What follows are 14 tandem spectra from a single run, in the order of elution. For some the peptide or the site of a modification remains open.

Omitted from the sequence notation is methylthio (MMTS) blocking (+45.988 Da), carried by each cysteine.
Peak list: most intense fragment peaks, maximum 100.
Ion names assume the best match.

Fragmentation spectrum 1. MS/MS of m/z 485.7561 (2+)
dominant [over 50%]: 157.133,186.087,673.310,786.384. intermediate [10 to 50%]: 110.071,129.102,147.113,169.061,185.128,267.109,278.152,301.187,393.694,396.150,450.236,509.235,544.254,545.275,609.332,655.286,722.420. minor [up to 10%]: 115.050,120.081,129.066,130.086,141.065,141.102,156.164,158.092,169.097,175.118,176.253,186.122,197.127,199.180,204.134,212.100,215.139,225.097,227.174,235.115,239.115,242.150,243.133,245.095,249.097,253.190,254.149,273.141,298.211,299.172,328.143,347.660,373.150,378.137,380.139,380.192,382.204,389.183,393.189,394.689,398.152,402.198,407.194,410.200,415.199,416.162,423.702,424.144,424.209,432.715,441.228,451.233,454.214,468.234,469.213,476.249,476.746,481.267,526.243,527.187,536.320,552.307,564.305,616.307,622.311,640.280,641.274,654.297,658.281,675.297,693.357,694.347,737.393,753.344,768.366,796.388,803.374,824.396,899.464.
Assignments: {"immonium H": 110.071, "y(1)-H2O": 129.102, "y(1)-NH3": 130.086, "y(1)": 147.113, "a(2)": 157.133, "b(2)": 185.128, "int(LI-CO)": 199.180, "int(IE-CO)": 215.139, "int(LI)": 227.174, "int(EH-CO)": 239.115, "int(IE)": 243.133, "int(EH-H2O)": 249.097, "int(EH)": 267.109, "y(2)": 278.152, "b(3)": 298.211, "y(5)-H2O++": 328.143, "int(EHE-H2O)": 378.137, "int(HEM-H2O)": 380.139, "int(IEH)": 380.192, "y(3)-H2O": 389.183, "y(6)++": 393.694, "int(EHE)": 396.150, "int(HEM)": 398.152, "y(3)": 407.194, "y(7)-H2O++": 441.228, "y(7)++": 450.236, "parent-H2O++": 476.746, "int(IEHE)": 509.235, "y(4)-H2O": 526.243, "y(4)": 544.254, "y(5)-H2O": 655.286, "b(6)": 693.357, "y(6)-H2O": 768.366, "y(6)": 786.384, "b(7)": 824.396, "y(7)": 899.464}
Putative IDs:
  ALIEHEMK [99%]
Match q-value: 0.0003
From protein: Acyl-protein thioesterase 2 (Lypla2, Q9QYL8)
Protein positions: 101-108

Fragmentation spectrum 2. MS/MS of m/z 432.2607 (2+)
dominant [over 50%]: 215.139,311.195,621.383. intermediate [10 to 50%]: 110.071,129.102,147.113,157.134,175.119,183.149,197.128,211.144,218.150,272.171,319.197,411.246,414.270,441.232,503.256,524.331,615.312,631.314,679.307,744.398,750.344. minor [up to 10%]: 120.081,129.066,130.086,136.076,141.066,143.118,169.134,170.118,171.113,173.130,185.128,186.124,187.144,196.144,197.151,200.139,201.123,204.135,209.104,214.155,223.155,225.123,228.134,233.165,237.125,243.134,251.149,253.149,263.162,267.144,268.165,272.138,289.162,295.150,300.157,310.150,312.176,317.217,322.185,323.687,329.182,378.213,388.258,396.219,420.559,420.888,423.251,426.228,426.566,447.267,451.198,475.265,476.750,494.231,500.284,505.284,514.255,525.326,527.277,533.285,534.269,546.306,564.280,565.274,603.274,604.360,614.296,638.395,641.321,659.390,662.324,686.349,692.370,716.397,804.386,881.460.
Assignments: {"immonium H": 110.071, "y(1)": 175.119, "int(LP-CO)": 183.149, "int(LP)": 211.144, "a(2)": 215.139, "b(2)-H2O": 225.123, "b(2)": 243.134, "y(2)-NH3": 295.150, "y(5)++": 311.195, "y(2)": 312.176, "y(3)": 411.246, "parent-H2O++": 423.251, "y(4)": 524.331, "y(5)-NH3": 604.360, "y(5)": 621.383}
Putative IDs:
  ELPIVHR [50%]
  EIPIVHR [30%]
  none of these [20%]

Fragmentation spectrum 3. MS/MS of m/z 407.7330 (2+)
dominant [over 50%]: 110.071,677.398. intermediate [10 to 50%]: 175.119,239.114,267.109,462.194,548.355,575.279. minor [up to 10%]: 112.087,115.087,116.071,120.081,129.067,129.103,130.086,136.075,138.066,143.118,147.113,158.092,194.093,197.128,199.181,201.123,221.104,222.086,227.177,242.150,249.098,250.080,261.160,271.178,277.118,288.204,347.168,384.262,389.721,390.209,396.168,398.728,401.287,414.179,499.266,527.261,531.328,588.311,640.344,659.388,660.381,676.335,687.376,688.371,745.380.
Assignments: nothing assigned
Putative IDs: none found

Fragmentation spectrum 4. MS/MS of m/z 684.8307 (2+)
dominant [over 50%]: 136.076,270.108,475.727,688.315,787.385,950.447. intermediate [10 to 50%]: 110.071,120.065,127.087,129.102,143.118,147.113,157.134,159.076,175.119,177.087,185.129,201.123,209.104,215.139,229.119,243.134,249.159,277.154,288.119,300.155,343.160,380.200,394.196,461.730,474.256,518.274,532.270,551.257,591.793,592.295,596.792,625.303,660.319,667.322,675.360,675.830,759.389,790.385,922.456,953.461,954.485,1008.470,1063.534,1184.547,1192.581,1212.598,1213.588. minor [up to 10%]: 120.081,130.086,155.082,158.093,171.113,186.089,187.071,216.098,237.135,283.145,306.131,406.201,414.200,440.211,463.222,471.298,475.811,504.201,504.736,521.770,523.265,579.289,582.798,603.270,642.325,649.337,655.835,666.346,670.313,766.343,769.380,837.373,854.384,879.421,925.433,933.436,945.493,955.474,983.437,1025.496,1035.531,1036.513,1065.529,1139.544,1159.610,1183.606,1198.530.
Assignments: nothing assigned
Putative IDs: no peptide assigned

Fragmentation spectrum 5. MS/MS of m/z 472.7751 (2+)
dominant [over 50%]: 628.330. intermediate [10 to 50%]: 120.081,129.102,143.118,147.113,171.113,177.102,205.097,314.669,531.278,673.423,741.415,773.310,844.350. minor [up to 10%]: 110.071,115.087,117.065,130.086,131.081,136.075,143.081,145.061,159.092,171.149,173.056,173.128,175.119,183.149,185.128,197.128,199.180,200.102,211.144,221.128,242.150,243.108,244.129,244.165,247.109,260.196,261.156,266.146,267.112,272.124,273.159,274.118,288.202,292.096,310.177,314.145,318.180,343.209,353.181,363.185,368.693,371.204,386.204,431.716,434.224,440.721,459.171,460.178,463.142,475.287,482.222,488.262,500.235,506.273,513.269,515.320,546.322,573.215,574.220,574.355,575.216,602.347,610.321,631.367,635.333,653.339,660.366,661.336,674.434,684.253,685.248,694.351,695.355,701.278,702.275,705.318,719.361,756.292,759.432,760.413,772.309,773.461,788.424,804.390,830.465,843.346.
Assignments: {"y(1)-H2O": 129.102, "y(1)-NH3": 130.086, "a(2)": 145.061, "y(1)": 147.113, "b(2)": 173.056, "a(3)": 244.129, "y(2)": 261.156, "b(3)": 272.124, "b(4)-H2O": 353.181, "y(4)": 475.287, "y(5)": 574.355, "y(6)": 673.423}
Putative IDs:
  DGVVVTINK [85%]
  none of these [15%]
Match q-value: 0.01
From protein: Inter-alpha-trypsin inhibitor heavy chain H1 (Itih1, B2RYM3)
Protein positions: 766-774

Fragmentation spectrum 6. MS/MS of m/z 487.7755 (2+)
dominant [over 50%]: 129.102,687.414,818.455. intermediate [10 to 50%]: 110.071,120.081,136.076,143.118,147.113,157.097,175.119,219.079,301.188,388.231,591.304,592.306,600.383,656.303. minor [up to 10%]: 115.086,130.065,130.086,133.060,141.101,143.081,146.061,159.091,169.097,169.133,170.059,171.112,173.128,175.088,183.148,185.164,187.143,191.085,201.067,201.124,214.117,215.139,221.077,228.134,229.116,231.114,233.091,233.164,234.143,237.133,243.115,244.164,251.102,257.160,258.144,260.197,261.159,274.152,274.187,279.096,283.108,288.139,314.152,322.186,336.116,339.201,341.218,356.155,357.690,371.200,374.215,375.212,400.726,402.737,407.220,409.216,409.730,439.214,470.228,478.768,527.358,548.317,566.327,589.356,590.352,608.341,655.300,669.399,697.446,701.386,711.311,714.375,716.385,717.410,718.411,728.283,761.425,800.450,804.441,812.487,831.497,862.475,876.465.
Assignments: {"a(2)": 129.102, "b(2)": 157.097, "int(SL-CO)": 173.128, "y(1)": 175.119, "int(MS-CO)": 191.085, "int(MS-H2O)": 201.067, "int(SL)": 201.124, "int(VN)": 214.117, "int(MS)": 219.079, "y(2)-NH3": 257.160, "y(2)": 274.187, "b(3)": 288.139, "y(3)-NH3": 371.200, "y(3)": 388.231, "y(7)-H2O++": 400.726, "y(7)++": 409.730, "parent-H2O++": 478.768, "y(5)": 600.383, "y(6)-H2O": 669.399, "y(6)": 687.414, "y(7)-H2O": 800.450, "y(7)": 818.455}
Putative IDs:
  GVMSLVNVR [80%]
  none of these [20%]

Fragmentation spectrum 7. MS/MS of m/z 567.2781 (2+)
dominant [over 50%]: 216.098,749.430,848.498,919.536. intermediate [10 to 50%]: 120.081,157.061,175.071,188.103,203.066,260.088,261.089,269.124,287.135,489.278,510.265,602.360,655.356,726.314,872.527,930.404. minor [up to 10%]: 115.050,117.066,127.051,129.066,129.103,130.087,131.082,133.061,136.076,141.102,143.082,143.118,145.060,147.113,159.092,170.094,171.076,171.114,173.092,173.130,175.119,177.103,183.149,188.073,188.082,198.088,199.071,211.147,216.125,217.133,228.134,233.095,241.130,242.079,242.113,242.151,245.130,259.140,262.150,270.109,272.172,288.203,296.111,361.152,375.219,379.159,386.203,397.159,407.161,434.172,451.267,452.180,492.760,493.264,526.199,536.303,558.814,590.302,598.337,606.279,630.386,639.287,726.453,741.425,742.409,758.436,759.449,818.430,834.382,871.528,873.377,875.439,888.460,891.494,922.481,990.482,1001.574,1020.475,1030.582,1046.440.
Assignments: {"a(2)": 117.066, "immonium F": 120.081, "b(2)-H2O": 127.051, "immonium Y": 136.076, "b(2)": 145.060, "y(1)": 175.119, "b(3)-NH3": 242.079, "y(2)": 288.203, "y(3)": 451.267, "y(4)": 598.337, "y(5)": 655.356, "y(6)": 818.430, "y(7)": 875.439}
Putative IDs:
  GSNGYGFYLR [90%]
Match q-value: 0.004
From protein: Na(+)/H(+) exchange regulatory cofactor NHE-RF3 (Pdzk1, Q9JJ40)
Protein positions: 249-258
Apparently also in the isolation window: SDGFSIETCK, 2+, precursor 566.74. Ions: y(1) 147.113, b(2) 203.066, b(3) 260.088, y(2) 296.111, y(3) 397.159, y(4) 526.199, y(5) 639.287, y(6) 726.314, y(8) 930.404

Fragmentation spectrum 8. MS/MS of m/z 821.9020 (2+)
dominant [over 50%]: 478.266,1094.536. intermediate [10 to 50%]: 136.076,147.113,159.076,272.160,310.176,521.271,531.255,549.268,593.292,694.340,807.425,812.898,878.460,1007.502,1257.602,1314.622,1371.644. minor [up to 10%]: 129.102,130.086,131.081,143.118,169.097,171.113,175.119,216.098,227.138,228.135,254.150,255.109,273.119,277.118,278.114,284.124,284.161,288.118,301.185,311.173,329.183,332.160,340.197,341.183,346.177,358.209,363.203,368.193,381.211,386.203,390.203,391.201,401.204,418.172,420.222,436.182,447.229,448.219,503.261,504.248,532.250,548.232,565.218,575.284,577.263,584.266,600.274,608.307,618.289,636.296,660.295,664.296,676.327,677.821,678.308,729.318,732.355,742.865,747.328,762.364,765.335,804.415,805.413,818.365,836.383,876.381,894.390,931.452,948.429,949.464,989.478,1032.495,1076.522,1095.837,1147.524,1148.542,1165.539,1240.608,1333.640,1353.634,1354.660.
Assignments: {"y(1)-H2O": 129.102, "y(1)-NH3": 130.086, "immonium Y": 136.076, "y(1)": 147.113, "b(2)": 278.114, "y(2)": 310.176, "b(4)-H2O": 418.172, "b(4)": 436.182, "y(8)++": 504.248, "y(5)-NH3": 575.284, "a(6)": 608.307, "b(6)-H2O": 618.289, "b(6)": 636.296, "parent-H2O++": 812.898, "y(8)-H2O": 989.478, "y(8)": 1007.502, "b(10)": 1148.542, "b(12)": 1333.640}
Putative IDs:
  YNGTVTWTQPANYK [30%]
  none of these [70%]

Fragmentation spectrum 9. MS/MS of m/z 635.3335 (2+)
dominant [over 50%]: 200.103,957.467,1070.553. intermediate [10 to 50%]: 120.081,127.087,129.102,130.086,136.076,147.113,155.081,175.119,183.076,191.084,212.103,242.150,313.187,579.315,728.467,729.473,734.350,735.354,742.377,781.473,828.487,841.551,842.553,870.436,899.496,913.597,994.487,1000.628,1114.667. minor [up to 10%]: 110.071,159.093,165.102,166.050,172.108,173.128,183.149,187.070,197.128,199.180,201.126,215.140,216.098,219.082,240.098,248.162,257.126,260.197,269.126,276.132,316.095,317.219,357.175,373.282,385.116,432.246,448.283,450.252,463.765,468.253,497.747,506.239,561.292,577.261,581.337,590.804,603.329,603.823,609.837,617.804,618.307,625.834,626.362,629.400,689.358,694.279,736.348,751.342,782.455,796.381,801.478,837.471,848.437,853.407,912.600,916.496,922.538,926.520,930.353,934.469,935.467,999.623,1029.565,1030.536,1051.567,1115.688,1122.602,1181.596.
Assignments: {"immonium F": 120.081, "y(1)-H2O": 129.102, "y(1)-NH3": 130.086, "immonium Y": 136.076, "y(1)": 147.113, "a(2)": 172.108, "b(2)-NH3": 183.076, "b(2)": 200.103, "b(3)": 313.187, "y(3)": 317.219, "y(4)": 432.246, "y(5)": 579.315, "y(10)-H2O++": 590.804, "y(6)": 742.377, "y(7)-NH3": 853.407, "y(7)": 870.436, "y(8)": 957.467, "y(9)": 1070.553, "y(10)-NH3": 1181.596}
Putative IDs:
  AQLSQYFDAVK [90%]
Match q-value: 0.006
From protein: WW domain-binding protein 11 (Wbp11, Q5PQQ2)
Protein positions: 119-129
Apparently also in the isolation window: GPNSALVQQLIK, 2+, precursor 634.37. Ions: b(2) 155.081, y(2) 260.197, b(3) 269.126, y(3) 373.282, y(5) 629.400, y(6) 728.467, y(7) 841.551, y(9) 999.623

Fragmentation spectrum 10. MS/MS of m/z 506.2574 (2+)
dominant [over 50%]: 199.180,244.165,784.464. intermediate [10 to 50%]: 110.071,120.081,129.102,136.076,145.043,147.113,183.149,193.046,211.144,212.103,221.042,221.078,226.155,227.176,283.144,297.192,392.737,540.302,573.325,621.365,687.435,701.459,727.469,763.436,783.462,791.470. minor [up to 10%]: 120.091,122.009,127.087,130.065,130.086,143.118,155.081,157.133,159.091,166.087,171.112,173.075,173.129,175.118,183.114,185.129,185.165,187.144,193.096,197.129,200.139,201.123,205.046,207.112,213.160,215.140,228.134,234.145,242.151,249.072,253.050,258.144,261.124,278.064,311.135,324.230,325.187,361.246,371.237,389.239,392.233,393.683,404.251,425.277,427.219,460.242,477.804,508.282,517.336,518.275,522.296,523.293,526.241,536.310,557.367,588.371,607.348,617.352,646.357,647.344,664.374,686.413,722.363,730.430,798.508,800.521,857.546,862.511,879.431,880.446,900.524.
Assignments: {"a(1)": 122.009, "y(1)-H2O": 129.102, "y(1)-NH3": 130.086, "y(1)": 147.113, "a(2)": 193.046, "b(2)": 221.042, "b(3)": 278.064, "y(3)": 361.246, "y(4)": 508.282, "y(5)-CH4SO": 557.367, "y(5)": 621.365, "y(7)-CH4SO": 727.469, "y(7)": 791.470, "y(8)-CH4SO": 798.508, "y(8)": 862.511}
Putative IDs:
  CAGLLM(ox)TLK [90%]
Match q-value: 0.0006
From protein: Argininosuccinate lyase (Asl, P20673)
Protein positions: 307-315

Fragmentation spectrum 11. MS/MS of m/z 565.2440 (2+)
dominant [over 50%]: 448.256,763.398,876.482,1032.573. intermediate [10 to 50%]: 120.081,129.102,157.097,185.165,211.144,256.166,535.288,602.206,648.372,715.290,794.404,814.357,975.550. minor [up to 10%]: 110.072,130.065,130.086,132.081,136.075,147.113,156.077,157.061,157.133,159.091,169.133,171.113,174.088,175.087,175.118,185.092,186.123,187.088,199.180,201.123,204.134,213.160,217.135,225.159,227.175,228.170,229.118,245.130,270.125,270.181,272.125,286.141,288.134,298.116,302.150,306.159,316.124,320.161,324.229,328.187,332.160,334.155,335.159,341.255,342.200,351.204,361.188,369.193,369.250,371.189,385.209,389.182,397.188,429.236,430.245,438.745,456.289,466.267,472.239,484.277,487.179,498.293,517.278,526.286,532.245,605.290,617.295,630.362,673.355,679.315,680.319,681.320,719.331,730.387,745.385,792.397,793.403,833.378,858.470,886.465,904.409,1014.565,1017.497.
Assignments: {"immonium Y": 136.075, "immonium W": 159.091, "y(1)": 175.118, "a(2)": 288.134, "b(2)-H2O": 298.116, "b(3)-H2O": 397.188, "y(3)": 487.179, "y(4)": 602.206, "y(5)": 715.290, "y(6)": 814.357}
Putative IDs:
  EWVLDCYR [90%]
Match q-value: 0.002
From protein: DNA repair protein XRCC1 (Xrcc1, Q9ESZ0)
Protein positions: 384-391

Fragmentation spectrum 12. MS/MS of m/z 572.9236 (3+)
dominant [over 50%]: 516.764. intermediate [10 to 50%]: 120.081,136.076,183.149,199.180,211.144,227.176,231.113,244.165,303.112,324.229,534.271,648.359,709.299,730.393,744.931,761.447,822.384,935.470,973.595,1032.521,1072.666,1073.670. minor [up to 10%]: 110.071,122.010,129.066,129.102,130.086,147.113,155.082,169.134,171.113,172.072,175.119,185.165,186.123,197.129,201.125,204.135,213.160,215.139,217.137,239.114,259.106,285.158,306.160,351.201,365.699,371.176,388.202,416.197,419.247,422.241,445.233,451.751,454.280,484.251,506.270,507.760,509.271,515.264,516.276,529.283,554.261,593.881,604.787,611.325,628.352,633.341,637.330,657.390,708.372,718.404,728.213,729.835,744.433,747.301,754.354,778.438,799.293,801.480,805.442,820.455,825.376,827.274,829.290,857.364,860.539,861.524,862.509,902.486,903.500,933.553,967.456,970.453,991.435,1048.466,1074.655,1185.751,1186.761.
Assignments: {"immonium H": 110.071, "immonium F": 120.081, "y(1)-H2O": 129.102, "y(1)-NH3": 130.086, "immonium Y": 136.076, "y(1)": 147.113, "y(2)-H2O": 186.123, "y(2)": 204.135, "a(2)": 231.113, "b(2)": 259.106, "y(3)": 351.201, "y(4)": 422.241, "y(5)": 509.271, "y(11)++": 554.261, "y(12)++": 604.787, "y(7)": 637.330, "y(8)": 708.372, "y(14)++": 729.835, "b(6)": 747.301, "y(9)": 857.364, "y(10)": 970.453}
Putative IDs:
  (pyro)-QFSYTHICAGASAFGK [90%]
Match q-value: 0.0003
From protein: Electron transfer flavoprotein subunit alpha, mitochondrial (Etfa, P13803)
Protein positions: 102-117
Apparently also in the isolation window: LLGNMIVIVLGHHLGK, 3+, precursor 572.01. Ions: b(2) 227.176, y(4) 454.280, b(5) 529.283, y(6) 648.359, y(7) 761.447, y(9) 973.595, y(10) 1072.666, y(11) 1185.751

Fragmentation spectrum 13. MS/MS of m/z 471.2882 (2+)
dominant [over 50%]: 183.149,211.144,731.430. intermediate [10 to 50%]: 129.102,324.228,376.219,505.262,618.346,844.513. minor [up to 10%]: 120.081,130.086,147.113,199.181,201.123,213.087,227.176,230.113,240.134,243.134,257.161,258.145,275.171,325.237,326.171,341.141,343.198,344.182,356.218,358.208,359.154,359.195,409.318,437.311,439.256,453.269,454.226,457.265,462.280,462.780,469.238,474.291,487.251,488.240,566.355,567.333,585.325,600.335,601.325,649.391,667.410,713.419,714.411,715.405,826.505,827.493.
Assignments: {"y(1)-H2O": 129.102, "y(1)-NH3": 130.086, "y(1)": 147.113, "a(2)": 183.149, "int(LL-CO)": 199.181, "b(2)": 211.144, "int(LL)": 227.176, "b(3)": 324.228, "parent-H2O++": 462.280, "y(6)-H2O": 600.335, "y(6)-NH3": 601.325, "y(6)": 618.346, "y(7)-H2O": 713.419, "y(7)": 731.430, "y(8)-H2O": 826.505, "y(8)-NH3": 827.493, "y(8)": 844.513}
Putative IDs:
  PLLPATTTK [50%]
  none of these [50%]

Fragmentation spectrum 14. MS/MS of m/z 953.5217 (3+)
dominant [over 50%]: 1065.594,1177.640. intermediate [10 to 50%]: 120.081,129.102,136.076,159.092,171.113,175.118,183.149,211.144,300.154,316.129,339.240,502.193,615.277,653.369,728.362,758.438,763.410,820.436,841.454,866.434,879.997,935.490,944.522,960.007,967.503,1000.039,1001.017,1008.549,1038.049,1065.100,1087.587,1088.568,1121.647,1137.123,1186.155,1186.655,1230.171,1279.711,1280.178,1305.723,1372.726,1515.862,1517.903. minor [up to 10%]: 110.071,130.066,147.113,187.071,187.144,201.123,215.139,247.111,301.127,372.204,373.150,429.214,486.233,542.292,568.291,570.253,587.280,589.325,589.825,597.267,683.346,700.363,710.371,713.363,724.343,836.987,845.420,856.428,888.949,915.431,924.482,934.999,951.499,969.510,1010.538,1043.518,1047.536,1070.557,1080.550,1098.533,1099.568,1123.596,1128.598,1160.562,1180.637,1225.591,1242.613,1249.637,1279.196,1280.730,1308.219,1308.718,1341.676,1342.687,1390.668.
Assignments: {"immonium F": 120.081, "immonium W": 159.092, "y(1)": 175.118, "b(3)": 301.127, "b(6)-H2O": 568.291, "b(9)": 841.454, "y(16)++": 888.949, "y(17)++": 924.482, "y(18)-NH3++": 951.499, "y(18)++": 960.007, "y(19)-NH3++": 1001.017, "y(20)++": 1038.049, "y(21)++": 1087.587, "y(22)-NH3++": 1128.598, "y(22)++": 1137.123, "y(23)-H2O++": 1177.640, "y(23)++": 1186.655, "y(24)++": 1230.171, "y(25)++": 1279.711, "y(26)++": 1308.219, "y(26)++ M+1": 1308.718, "b(27)++": 1342.687}
Putative IDs:
  GWGVSVVVGVAASGEEISTRPFQLVTGR [90%]
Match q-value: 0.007

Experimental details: In terms of species, the sample is from Rattus norvegicus. Experimental condition: strain: BXH6 recombinant inbred; material: liver; genotype: wild type. The proteins had been digested by trypsin. Peptides were fragmented with HCD and the spectra were recorded on Orbitrap Exploris 480.